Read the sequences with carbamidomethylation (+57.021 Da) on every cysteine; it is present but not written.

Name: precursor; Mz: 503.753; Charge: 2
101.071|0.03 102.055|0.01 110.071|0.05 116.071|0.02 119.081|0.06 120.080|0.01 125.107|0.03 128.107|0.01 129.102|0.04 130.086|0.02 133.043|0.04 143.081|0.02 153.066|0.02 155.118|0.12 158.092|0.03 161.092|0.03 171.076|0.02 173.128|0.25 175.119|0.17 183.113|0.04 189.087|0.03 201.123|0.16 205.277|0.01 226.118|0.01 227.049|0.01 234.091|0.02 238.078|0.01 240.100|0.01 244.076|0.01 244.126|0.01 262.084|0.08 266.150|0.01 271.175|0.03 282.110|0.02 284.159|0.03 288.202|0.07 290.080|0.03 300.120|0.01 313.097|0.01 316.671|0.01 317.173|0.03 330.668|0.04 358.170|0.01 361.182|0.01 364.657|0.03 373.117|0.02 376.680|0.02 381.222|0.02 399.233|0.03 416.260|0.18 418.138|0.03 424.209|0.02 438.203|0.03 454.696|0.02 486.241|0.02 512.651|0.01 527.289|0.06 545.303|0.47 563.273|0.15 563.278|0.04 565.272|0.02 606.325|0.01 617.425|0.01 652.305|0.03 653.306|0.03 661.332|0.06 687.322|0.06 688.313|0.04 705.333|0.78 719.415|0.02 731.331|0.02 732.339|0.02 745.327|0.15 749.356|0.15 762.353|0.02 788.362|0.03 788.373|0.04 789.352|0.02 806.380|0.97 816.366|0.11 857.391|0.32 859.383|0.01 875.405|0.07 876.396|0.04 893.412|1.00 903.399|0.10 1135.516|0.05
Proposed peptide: LSTCEQLR
Confidence: 99%
Other possibilities: none
Mods: only the fixed ones
Chemical formula: C40H71N13O15S
Calculated mass: 1005.4913 Da
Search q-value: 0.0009
Precursor neutral mass: 1005.491 Da
Stretches of unproven order: none
Assignments:
immonium Q: 101.071
immonium E: 102.055
immonium C(cam): 133.043
y1-NH3+: 158.092
ST-CO internal: 161.092
ST-H2O internal: 171.076
a2+: 173.128
y1+: 175.119
b2-H2O+: 183.113
ST internal: 189.087
b2+: 201.123
TC-CO internal: 234.091
TC-H2O internal: 244.076
TC internal: 262.084
y2-NH3+: 271.175
b3-H2O+: 284.159
y2+: 288.202
CE internal: 290.080
y3-NH3+: 399.233
y3+: 416.260
CEQ internal: 418.138
y7-H2O++: 438.203
y4-H2O+: 527.289
y4+: 545.303
y5-H2O+: 687.322
y5-NH3+: 688.313
y5+: 705.333
y6-H2O+: 788.373
y6-NH3+: 789.352
y6+: 806.380
y7-H2O+: 875.405
y7+: 893.412

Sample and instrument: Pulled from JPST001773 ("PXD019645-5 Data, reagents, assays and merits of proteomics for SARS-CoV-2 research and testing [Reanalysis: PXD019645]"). Peptides were generated by digestion with trypsin. What were the spectra measured on? Orbitrap Fusion Lumos.